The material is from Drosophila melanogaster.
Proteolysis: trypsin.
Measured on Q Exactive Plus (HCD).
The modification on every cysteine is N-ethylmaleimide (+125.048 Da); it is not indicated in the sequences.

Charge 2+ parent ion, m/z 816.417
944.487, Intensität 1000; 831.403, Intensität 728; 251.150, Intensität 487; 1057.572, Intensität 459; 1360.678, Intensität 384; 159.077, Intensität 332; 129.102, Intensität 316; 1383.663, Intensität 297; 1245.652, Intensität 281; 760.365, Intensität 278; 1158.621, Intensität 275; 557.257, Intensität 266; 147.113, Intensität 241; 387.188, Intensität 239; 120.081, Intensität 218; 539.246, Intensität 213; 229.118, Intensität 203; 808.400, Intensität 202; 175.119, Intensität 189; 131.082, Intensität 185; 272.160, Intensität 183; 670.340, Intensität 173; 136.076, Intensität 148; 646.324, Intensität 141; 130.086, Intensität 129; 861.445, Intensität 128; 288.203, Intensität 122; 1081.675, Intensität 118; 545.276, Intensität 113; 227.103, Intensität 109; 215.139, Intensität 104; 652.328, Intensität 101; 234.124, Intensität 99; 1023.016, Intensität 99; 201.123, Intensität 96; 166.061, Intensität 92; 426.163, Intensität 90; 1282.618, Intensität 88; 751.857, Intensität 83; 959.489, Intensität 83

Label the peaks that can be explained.
  147.113 y1 +K
  545.276 y4 +CAV
  646.324 y5 +T
  760.365 y6 +N
  831.403 y7 +A
  944.487 y8 +L
  1057.572 y9 +I
  1158.621 y10 +T
  1245.652 y11 +S
  1360.678 y12 +D
  159.077 b2 +SA
  272.160 b3 +I
  387.188 b4 +D
  129.102 y1-18
  130.086 y1-17
  557.257 b6-18
  670.340 b7-18
  131.082 a2
  201.123 internal ID-28
  215.139 internal TI
  229.118 internal ID

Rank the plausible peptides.
SAIDSTILANTCAVK (near certain, 99%)

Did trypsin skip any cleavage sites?
None were missed.